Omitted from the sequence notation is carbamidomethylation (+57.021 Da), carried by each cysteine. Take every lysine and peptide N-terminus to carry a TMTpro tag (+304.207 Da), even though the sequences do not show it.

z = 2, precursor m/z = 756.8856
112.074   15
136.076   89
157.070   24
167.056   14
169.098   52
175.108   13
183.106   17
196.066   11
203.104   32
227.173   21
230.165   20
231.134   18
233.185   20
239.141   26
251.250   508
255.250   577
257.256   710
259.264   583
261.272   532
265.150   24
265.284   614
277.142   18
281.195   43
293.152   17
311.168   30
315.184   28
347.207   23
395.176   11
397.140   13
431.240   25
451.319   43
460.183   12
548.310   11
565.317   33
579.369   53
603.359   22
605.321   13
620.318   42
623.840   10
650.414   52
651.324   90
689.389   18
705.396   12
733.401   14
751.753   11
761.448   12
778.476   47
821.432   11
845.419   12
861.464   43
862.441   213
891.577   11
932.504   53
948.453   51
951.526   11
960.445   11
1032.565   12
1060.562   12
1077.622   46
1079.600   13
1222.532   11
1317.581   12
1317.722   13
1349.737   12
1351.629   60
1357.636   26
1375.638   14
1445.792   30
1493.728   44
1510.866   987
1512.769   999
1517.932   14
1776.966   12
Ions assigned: -
Interpretation: no peptide assigned

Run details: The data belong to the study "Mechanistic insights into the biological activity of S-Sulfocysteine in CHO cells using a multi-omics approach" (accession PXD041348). Sample: Cricetulus griseus. Sample conditions: run type: fraction series; strain: CHO-K1 GS; material: cells; extract: tryptic peptides, high pH reversed-phase fraction; fraction: fraction 1. Digestion of the proteins employed trypsin. Acquired on timsTOF Pro.